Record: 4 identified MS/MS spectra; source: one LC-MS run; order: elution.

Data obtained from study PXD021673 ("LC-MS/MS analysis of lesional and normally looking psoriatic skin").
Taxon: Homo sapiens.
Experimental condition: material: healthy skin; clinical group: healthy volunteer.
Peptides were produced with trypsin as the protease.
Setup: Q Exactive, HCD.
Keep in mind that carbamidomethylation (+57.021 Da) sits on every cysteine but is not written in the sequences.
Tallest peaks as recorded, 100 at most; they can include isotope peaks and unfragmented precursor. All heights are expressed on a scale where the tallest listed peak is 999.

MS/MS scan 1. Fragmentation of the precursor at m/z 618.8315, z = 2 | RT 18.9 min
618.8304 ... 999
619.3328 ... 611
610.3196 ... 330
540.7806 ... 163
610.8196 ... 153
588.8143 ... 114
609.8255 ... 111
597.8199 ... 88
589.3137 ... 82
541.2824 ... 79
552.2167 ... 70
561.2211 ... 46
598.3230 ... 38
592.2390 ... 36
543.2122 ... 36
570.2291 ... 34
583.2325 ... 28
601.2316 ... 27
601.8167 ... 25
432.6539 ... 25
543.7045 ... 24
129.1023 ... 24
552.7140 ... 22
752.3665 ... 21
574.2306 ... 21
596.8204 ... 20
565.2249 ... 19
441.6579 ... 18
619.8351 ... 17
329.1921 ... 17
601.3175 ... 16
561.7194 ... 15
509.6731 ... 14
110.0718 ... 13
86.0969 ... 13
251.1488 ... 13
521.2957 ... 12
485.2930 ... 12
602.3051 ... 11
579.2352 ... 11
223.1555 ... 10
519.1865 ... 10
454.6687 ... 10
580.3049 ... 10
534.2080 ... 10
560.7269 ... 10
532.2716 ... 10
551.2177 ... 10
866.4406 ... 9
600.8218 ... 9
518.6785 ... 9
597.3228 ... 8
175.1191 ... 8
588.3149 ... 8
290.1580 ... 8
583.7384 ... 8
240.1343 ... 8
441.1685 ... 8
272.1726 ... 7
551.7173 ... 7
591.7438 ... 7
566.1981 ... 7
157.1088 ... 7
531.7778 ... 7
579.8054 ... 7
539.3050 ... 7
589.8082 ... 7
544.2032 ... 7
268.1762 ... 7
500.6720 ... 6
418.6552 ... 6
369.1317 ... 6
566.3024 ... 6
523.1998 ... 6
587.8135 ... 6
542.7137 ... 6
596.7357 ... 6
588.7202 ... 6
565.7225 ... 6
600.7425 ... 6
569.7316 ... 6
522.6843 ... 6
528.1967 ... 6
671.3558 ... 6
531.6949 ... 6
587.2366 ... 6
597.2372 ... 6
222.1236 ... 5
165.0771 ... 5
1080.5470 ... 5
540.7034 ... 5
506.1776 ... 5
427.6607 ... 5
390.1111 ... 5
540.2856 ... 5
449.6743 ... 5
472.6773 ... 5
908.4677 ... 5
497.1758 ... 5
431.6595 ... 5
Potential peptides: {"GPTGPRGERGPR": 0.99}
Monoisotopic mass: 1235.6483 Da
Protein match: Collagen alpha-1(V) chain (COL5A1, P20908)
Protein's organism: Homo sapiens
Order taken from the database: G1-R6, G7-E8
Fragment ions: 175.1191 (y1) | 272.1726 (y2) | 329.1921 (y3) | 485.2930 (y4) | 671.3558 (y6) | 566.3024 (b6) | 752.3665 (b8) | 908.4677 (b9) | 531.7778 (b11^2+) | 157.1088 (y1-H2O) | 609.8255 (prec-H2O^2+) | 610.3196 (prec-NH3^2+) | 618.8304 (prec^2+) | 610.8196 (prec-NH3^2+ isotope) | 619.3328 (prec^2+ isotope) | 619.8351 (prec^2+ 2nd isotope)

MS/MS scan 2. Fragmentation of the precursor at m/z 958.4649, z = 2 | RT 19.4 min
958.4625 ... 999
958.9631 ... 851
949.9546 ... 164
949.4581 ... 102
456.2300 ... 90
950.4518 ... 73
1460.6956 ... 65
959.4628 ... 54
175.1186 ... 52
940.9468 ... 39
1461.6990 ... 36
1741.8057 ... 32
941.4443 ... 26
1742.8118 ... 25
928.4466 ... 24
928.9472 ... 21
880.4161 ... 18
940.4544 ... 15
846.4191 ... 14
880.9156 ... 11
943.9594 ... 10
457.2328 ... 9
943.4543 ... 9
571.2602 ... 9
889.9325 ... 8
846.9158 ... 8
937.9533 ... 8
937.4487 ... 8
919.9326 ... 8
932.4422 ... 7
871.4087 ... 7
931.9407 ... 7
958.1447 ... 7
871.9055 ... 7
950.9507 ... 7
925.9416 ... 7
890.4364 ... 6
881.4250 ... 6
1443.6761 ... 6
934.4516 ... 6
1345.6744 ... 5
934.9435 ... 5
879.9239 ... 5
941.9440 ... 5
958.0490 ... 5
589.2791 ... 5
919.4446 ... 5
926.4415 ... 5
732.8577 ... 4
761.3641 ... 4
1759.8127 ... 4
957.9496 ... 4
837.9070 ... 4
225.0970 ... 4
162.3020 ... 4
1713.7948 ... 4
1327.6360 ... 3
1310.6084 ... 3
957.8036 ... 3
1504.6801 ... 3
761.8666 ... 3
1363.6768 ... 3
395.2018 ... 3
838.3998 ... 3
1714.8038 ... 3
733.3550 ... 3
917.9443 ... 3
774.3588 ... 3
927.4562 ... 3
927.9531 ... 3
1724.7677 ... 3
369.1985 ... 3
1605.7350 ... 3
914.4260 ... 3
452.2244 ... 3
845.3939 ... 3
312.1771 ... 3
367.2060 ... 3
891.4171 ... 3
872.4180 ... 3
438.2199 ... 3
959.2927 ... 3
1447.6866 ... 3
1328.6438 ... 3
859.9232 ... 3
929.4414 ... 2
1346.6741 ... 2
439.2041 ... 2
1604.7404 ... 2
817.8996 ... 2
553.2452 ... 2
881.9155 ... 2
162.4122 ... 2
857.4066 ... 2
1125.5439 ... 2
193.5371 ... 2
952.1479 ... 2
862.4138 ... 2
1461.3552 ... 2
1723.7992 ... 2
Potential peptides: {"HSGIGHGQASSAVRDSGHR": 0.99}
Monoisotopic mass: 1914.9157 Da
Protein match: Filaggrin (FLG, P20930)
Protein's organism: Homo sapiens
Order taken from the database: G7-Q8, S10-R14
Fragment ions: 175.1186 (y1) | 312.1771 (y2) | 369.1985 (y3) | 456.2300 (y4) | 571.2602 (y5) | 1327.6360 (y13) | 732.8577 (y14^2+) | 761.3641 (y15^2+) | 817.8996 (y16^2+) | 846.4191 (y17^2+) | 889.9325 (y18^2+) | 225.0970 (b2) | 395.2018 (b4) | 452.2244 (b5) | 589.2791 (b6) | 774.3588 (b8) | 845.3939 (b9) | 1345.6744 (b14) | 1460.6956 (b15) | 1604.7404 (b17) | 1741.8057 (b18) | 871.4087 (b18^2+) | 438.2199 (y4-H2O) | 439.2041 (y4-NH3) | 553.2452 (y5-H2O) | 1125.5439 (y11-NH3) | 1310.6084 (y13-NH3) | 1447.6866 (y14-NH3) | 1504.6801 (y15-NH3) | 837.9070 (y17-NH3^2+) | 914.4260 (b10-H2O) | 1443.6761 (b15-NH3) | 1723.7992 (b18-H2O) | 1724.7677 (b18-NH3) | 862.4138 (b18-H2O^2+) | 367.2060 (a4) | 949.4581 (prec-H2O^2+) | 949.9546 (prec-NH3^2+) | 958.4625 (prec^2+) | 457.2328 (y4 isotope) | 733.3550 (y14^2+ isotope) | 761.8666 (y15^2+ isotope) | 846.9158 (y17^2+ isotope) | 871.9055 (b18^2+ isotope) | 890.4364 (y18^2+ isotope) | 950.4518 (prec-NH3^2+ isotope) | 950.9507 (prec-NH3^2+ 2nd isotope) | 958.9631 (prec^2+ isotope) | 959.4628 (prec^2+ 2nd isotope) | 1328.6438 (y13 isotope) | 1346.6741 (b14 isotope) | 1461.6990 (b15 isotope) | 1605.7350 (b17 isotope) | 1742.8118 (b18 isotope)

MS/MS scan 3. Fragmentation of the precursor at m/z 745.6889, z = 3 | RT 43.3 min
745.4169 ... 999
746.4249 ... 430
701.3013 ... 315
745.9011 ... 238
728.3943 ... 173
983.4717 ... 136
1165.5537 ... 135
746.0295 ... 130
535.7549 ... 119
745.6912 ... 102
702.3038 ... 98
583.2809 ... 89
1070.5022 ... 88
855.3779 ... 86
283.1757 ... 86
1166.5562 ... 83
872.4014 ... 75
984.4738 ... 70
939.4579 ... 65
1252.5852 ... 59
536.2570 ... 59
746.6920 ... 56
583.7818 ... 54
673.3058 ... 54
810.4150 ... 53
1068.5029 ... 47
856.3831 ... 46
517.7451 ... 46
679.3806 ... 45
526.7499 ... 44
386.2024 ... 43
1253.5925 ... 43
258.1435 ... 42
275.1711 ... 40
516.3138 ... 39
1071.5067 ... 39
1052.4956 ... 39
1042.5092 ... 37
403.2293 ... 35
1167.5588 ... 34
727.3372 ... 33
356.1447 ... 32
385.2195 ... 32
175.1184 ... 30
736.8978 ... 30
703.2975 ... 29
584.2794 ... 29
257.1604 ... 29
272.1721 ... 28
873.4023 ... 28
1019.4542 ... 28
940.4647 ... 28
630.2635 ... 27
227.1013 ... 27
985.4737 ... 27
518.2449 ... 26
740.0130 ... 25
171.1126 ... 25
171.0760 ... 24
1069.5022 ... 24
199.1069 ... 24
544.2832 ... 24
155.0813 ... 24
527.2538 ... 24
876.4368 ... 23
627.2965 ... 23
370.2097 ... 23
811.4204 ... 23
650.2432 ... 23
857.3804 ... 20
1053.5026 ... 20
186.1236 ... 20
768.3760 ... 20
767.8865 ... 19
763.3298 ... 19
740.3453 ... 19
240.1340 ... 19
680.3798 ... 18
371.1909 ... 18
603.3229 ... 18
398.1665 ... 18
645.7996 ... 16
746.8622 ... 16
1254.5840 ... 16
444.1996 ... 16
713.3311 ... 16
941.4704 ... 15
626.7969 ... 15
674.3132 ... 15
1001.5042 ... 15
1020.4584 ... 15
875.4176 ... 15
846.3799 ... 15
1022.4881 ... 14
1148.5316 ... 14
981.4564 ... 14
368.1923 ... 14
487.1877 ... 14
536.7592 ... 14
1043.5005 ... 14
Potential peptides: {"[+42.0106]-MNREGAPGKSPEEMYIQQK": 0.99}
Monoisotopic mass: 2234.0460 Da
Protein match: Beta-catenin-interacting protein 1 (CTNNBIP1, Q9NSA3)
Protein's organism: Homo sapiens
Order taken from the database: M1-R3, E4-G5, P7-G8, Q18-K19
Fragment ions: 275.1711 (y2) | 403.2293 (y3) | 516.3138 (y4) | 679.3806 (y5) | 810.4150 (y6) | 939.4579 (y7) | 1068.5029 (y8) | 1165.5537 (y9) | 583.2809 (y9^2+) | 1252.5852 (y10) | 626.7969 (y10^2+) | 767.8865 (y13^2+) | 444.1996 (b3) | 630.2635 (b5) | 701.3013 (b6) | 855.3779 (b8) | 983.4717 (b9) | 1070.5022 (b10) | 535.7549 (b10^2+) | 713.3311 (b13^2+) | 257.1604 (y2-H2O) | 258.1435 (y2-NH3) | 385.2195 (y3-H2O) | 386.2024 (y3-NH3) | 1148.5316 (y9-NH3) | 1052.4956 (b10-H2O) | 526.7499 (b10-H2O^2+) | 673.3058 (a6) | 1042.5092 (a10) | 740.0130 (prec-NH3^3+) | 745.6912 (prec^3+) | 155.0813 (PG internal) | 186.1236 (GK internal) | 199.1069 (PE-CO internal) | 227.1013 (PE internal) | 283.1757 (PGK internal) | 356.1447 (PEE internal) | 370.2097 (IQQ internal) | 487.1877 (PEEM internal) | 536.2570 (MYIQ internal) | 763.3298 (PEEMYI internal) | 527.2538 (b10-H2O^2+ isotope) | 583.7818 (y9^2+ isotope) | 584.2794 (y9^2+ 2nd isotope) | 627.2965 (y10^2+ isotope) | 674.3132 (a6 isotope) | 680.3798 (y5 isotope) | 702.3038 (b6 isotope) | 740.3453 (prec-NH3^3+ isotope) | 746.0295 (prec^3+ isotope) | 811.4204 (y6 isotope) | 856.3831 (b8 isotope) | 857.3804 (b8 2nd isotope) | 940.4647 (y7 isotope) | 941.4704 (y7 2nd isotope) | 984.4738 (b9 isotope) | 985.4737 (b9 2nd isotope) | 1053.5026 (b10-H2O isotope) | 1069.5022 (y8 isotope) | 1071.5067 (b10 isotope) | 1166.5562 (y9 isotope) | 1167.5588 (y9 2nd isotope) | 1253.5925 (y10 isotope)

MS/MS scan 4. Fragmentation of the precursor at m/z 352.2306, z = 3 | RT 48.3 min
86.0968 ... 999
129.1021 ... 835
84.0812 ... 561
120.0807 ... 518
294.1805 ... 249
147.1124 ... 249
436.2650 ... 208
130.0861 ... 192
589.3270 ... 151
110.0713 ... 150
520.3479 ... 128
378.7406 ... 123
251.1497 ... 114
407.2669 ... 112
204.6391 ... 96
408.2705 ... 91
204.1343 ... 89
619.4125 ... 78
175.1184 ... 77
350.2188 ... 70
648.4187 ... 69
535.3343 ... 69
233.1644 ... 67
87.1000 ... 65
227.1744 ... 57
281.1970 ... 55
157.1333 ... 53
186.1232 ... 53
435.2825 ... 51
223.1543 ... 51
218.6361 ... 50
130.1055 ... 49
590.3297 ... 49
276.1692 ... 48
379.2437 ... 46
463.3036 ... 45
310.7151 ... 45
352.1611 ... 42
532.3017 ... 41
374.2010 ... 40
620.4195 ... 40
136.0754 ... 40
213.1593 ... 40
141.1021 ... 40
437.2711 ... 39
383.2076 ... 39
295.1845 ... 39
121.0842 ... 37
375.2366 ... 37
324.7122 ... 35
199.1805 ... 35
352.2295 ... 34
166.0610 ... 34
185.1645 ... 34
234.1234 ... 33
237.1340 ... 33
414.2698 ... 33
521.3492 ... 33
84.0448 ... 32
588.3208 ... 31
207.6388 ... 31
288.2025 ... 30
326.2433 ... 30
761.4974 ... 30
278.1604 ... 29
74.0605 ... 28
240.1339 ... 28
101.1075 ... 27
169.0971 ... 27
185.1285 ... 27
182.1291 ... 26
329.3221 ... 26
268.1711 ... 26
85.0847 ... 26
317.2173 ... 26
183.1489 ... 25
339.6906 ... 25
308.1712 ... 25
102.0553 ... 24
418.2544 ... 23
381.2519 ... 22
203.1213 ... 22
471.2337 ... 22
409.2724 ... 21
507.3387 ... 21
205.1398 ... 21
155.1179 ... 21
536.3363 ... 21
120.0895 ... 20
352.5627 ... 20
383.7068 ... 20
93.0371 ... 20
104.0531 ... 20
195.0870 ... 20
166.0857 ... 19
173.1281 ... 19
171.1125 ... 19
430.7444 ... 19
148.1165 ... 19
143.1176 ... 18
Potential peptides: {"GKLHVLLFK": 0.99}
Monoisotopic mass: 1053.6699 Da
Protein match: Caveolae-associated protein 3 (CAVIN3, Q969G5)
Protein's organism: Homo sapiens
Order taken from the database: G1-K2
Fragment ions: 147.1124 (y1) | 74.0605 (y1^2+) | 294.1805 (y2) | 407.2669 (y3) | 204.1343 (y3^2+) | 520.3479 (y4) | 619.4125 (y5) | 378.7406 (y6^2+) | 435.2825 (y7^2+) | 186.1232 (b2) | 436.2650 (b4) | 218.6361 (b4^2+) | 535.3343 (b5) | 268.1711 (b5^2+) | 648.4187 (b6) | 324.7122 (b6^2+) | 761.4974 (b7) | 381.2519 (b7^2+) | 129.1021 (y1-H2O) | 130.0861 (y1-NH3) | 276.1692 (y2-H2O) | 169.0971 (b2-NH3) | 281.1970 (b3-H2O) | 141.1021 (b3-H2O^2+) | 418.2544 (b4-H2O) | 408.2705 (a4) | 507.3387 (a5) | 620.4195 (a6) | 352.2295 (prec^3+) | 185.1645 (VL-CO internal) | 199.1805 (LL-CO internal) | 213.1593 (VL internal) | 223.1543 (LH-CO internal) | 227.1744 (LL internal) | 237.1340 (HV internal) | 251.1497 (LH internal) | 326.2433 (VLL internal) | 350.2188 (LHV internal) | 379.2437 (KLH internal) | 463.3036 (LHVL internal) | 84.0812 (imm(K-NH3)) | 86.0968 (imm(L/I)) | 101.1075 (imm(K)) | 110.0713 (imm(H)) | 120.0807 (imm(F)) | 85.0847 (imm(K-NH3) isotope) | 87.1000 (imm(L/I) isotope) | 121.0842 (imm(F) isotope) | 130.1055 (y1-H2O isotope) | 148.1165 (y1 isotope) | 295.1845 (y2 isotope) | 352.5627 (prec^3+ isotope) | 409.2724 (a4 isotope) | 437.2711 (b4 isotope) | 521.3492 (y4 isotope) | 536.3363 (b5 isotope)